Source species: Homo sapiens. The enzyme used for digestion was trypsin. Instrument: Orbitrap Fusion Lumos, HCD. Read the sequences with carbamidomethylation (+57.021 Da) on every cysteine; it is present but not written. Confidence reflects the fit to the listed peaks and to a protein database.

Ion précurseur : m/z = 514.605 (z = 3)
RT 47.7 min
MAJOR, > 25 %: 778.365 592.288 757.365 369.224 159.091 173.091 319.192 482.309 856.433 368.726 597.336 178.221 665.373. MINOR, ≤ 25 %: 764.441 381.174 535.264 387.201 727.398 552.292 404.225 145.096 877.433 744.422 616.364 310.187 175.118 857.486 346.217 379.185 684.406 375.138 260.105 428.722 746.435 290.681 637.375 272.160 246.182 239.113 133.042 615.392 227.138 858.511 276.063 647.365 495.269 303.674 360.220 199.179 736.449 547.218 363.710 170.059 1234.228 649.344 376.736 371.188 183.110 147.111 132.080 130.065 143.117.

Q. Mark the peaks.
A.
175.118: y1+
404.225: y3+
535.264: y4+
592.288: y5+
778.365: y6+
877.433: y7+
239.113: b2+
552.292: b4+
665.373: b5+
764.441: b6+
387.201: y3-NH3+
381.174: y6-NH3++
647.365: b5-H2O+
746.435: b6-H2O+
495.269: b8-H2O++
637.375: a5+
736.449: a6+
260.105: MQ internal
159.091: W immonium

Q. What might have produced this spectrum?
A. HTK[GG]AIVWGMQTR (0.99)
Apparently also in the isolation window: TAVCDIPPR (2+), giving b2+ 173.091, b3+ 272.160, y3+ 369.224, y4+ 482.309, b5+ 547.218, y5+ 597.336, y6+ 757.365, y7+ 856.433